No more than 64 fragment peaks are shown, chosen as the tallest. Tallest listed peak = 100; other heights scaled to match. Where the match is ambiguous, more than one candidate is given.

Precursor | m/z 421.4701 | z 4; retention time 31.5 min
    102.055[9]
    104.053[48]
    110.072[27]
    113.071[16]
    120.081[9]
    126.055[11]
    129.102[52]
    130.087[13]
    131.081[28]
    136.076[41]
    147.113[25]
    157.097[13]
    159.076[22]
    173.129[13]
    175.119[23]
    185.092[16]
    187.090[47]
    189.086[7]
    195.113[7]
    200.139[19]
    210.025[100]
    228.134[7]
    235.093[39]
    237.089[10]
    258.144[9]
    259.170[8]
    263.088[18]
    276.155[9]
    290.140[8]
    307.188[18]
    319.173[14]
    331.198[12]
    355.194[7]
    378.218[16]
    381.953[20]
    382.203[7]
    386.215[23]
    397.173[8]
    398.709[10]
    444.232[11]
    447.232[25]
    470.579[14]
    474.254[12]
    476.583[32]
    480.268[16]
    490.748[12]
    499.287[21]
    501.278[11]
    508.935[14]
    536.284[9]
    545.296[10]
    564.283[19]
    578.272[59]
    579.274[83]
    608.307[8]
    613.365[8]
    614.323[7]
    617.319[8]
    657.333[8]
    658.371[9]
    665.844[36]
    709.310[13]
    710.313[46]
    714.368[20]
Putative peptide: GTPPPSDQEKELKEK
Estimated confidence: very strong
Competing matches: none
Molecular formula: C72H119N19O27 | Calculated monoisotopic mass: 1681.8523 Da | Explained intensity: 26% | Backbone bonds with an ion: 7 of 14 | Species: Mus musculus | Precursor neutral mass: 1681.851 Da
Interpreted peaks: 102.06: Imm-E, 129.10: y1-H2O, 130.09: y1-NH3, 131.08: a2, 147.11: y1, 159.08: b2, 228.13: a3, 258.14: y2-H2O, 259.17: y4^2, 276.16: y2, 381.95: y13^4, 382.20: y13^4+i, 444.23: y11^3, 476.58: y12^3, 508.94: y13^3, 617.32: y10^2, 657.33: y11-NH3^2, 665.84: y11^2, 714.37: y12^2
Looks chimeric with: MMMQSGR [z=2] - 175.12: y1, 263.09: b2, 319.17: y3, 447.23: y4, 578.27: y5, 709.31: y6

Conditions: Source species: Mus musculus. The sample: genotype: wild type; material: kidney; extract: integral membrane fraction (carbonate-extracted); time: adult. Proteolysis was carried out with trypsin.